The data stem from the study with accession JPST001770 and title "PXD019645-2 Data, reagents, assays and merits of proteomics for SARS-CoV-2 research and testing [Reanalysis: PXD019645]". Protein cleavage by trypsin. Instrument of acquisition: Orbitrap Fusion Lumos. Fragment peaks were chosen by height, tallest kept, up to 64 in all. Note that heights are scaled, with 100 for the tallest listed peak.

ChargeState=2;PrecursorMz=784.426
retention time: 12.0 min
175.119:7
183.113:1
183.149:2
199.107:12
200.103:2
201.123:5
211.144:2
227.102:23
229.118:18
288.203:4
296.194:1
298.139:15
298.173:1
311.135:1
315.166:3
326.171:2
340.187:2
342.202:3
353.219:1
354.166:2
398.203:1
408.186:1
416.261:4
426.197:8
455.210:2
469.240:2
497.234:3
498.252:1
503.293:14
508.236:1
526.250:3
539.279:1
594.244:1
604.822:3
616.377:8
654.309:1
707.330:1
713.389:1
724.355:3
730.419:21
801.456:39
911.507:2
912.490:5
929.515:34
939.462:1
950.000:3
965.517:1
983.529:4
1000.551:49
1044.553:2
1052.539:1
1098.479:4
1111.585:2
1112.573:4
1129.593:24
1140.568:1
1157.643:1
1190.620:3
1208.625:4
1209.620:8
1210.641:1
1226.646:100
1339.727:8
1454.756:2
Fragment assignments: 175.12: y1; 183.15: int. LP-CO; 199.11: int. PE-CO; 200.10: int. AQ; 201.12: a2; 211.14: int. LP; 227.10: int. PE; 229.12: b2; 288.20: y2; 298.14: int. PEA; 315.17: int. NLS; 326.17: int. DLP; 340.19: int. LPE; 342.20: b3; 416.26: y3; 426.20: int. PEAQ; 455.21: int. DLPE; 497.23: int. PEAQA; 503.29: y4; 604.82: y11-H2O++; 616.38: y5; 713.39: y6-NH3; 730.42: y6; 801.46: y7; 911.51: y8-H2O; 912.49: y8-NH3; 929.52: y8; 983.53: y9-NH3; 1000.55: y9; 1111.59: y10-H2O; 1112.57: y10-NH3; 1129.59: y10; 1208.63: y11-H2O; 1209.62: y11-NH3; 1226.65: y11; 1339.73: y12; 1454.76: y13
Ranking: {"IDLPEAQANLSQLR": "99%"}
PTMs: none
Backbone bonds with an ion: 13 of 13
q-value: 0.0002